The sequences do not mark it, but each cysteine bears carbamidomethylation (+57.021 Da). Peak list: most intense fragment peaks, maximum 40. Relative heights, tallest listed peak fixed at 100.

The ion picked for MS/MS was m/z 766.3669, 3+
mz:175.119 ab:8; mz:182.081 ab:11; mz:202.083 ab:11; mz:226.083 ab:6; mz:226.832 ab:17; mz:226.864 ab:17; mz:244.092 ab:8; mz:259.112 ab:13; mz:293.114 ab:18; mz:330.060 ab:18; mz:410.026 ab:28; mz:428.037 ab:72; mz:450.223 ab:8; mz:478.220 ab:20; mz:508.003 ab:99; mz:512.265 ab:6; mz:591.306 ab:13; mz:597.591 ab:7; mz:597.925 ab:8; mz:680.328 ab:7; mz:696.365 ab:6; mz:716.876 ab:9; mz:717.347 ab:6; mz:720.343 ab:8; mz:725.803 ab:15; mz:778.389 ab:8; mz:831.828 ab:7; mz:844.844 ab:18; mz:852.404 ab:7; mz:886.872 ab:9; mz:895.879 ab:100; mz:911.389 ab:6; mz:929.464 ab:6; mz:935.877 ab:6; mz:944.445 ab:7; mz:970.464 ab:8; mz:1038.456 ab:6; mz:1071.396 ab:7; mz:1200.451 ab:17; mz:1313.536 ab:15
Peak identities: y1 at 182.081 | b2 at 202.083 | y2-H2O at 293.114 | b13 2+ at 680.328 | b14-NH3 2+ at 720.343 | b15 2+ at 778.389 | b19 2+ at 944.445
Matches:
1. SNVYGKNHDTGVSPVFAGGVEY, possible
Precursor neutral mass: 2296.079 Da

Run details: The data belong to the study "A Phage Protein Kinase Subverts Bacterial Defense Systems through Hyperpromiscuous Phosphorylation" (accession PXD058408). The biological source of the sample is Escherichia coli. Cleavage enzyme: trypsin. These are HCD spectra.